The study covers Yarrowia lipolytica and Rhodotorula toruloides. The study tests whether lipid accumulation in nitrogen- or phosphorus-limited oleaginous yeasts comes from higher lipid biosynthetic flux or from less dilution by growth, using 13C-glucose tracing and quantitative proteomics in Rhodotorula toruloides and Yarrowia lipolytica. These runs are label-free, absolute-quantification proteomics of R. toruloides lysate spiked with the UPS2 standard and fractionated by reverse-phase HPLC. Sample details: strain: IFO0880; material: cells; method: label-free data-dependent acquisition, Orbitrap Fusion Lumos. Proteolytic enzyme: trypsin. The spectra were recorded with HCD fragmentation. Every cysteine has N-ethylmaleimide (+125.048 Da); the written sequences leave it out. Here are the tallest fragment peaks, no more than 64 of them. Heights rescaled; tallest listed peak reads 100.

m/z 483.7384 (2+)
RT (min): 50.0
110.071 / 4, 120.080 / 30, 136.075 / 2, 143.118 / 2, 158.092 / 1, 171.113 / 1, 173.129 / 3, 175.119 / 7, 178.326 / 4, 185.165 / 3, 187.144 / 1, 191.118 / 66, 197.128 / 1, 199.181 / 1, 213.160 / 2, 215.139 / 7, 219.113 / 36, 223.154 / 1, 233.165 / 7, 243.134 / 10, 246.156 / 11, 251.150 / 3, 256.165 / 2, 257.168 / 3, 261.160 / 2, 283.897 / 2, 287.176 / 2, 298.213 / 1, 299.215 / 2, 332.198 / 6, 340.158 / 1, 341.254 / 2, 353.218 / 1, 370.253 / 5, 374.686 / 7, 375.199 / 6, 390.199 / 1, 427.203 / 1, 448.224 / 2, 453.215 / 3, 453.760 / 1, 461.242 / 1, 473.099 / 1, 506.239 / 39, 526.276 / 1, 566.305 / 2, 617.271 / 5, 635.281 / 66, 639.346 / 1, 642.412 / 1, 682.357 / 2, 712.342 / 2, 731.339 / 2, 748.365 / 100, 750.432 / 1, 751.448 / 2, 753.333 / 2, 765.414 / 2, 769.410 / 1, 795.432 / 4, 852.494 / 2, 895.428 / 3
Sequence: AFLEMEAR
Match probability: 99%
PTMs: none
Molecular formula: C42H67N11O13S
Error: -1.9 ppm
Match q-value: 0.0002
Assigned peaks:
  175.119 y1
  246.156 y2
  375.199 y3
  506.239 y4
  635.281 y5
  748.365 y6
  374.686 y6^2+
  895.428 y7
  448.224 y7^2+
  219.113 b2
  332.198 b3
  461.242 b4
  158.092 y1-NH3
  617.271 y5-H2O
  731.339 y6-NH3
  191.118 a2
  215.139 int(LE-CO)
  233.165 int(FL-CO)
  243.134 int(LE)
  261.160 int(FL)
  390.199 int(FLE)
  120.080 immonium F